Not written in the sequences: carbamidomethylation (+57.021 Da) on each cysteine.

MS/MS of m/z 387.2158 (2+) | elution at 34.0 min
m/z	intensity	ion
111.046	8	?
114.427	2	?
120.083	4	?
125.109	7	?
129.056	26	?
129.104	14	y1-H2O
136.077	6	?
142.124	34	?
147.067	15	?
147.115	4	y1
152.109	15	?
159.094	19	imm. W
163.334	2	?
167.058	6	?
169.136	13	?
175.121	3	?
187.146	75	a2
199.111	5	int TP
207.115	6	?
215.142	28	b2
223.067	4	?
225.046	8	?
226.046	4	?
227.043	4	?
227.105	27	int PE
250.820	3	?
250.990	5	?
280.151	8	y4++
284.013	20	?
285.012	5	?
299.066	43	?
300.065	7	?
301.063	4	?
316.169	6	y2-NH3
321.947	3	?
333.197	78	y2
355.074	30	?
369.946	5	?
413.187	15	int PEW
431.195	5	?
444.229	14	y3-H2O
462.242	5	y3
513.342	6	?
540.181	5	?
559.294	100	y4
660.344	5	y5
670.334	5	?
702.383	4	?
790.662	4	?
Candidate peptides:
  LTPEWK 98%
Modified residues: none
Calculated monoisotopic mass: 772.4119 Da
Precursor error: +6.6 ppm
Backbone bonds with an ion: 5 of 5
From protein: Protein disulfide-isomerase A6 (PDIA6, Q15084)
Neutral mass: 772.417 Da
Residues the ladder does not order: none

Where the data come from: The sample originates from Homo sapiens. Protease used: trypsin. Fragmentation by HCD.